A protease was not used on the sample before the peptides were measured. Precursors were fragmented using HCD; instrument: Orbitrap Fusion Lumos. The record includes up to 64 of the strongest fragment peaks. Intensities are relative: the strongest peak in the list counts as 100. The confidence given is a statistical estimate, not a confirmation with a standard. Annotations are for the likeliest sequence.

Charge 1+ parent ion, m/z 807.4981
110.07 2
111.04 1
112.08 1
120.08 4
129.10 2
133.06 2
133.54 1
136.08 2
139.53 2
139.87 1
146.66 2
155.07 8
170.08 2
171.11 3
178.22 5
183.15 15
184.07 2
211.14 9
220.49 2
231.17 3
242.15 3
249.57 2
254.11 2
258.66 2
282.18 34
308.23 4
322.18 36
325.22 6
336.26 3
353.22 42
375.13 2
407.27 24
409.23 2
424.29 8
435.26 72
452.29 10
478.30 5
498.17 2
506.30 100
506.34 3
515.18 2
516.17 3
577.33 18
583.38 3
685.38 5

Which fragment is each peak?
171.11 internal AV; 183.15 internal IP-CO; 211.14 internal IP; 231.17 y2; 242.15 internal AAV; 282.18 internal PLA; 322.18 b3; 353.22 internal PLAA; 407.27 a4; 435.26 b4; 452.29 internal PLAAV; 478.30 a5; 506.30 b5; 577.33 b6; 583.38 y6

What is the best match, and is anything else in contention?
1. [-17.0265]-QIPLAAVI - 99%

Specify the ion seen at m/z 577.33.
The signal at m/z 577.33 is annotated b6: the first 6 residues (QIPLAA), charge 1+.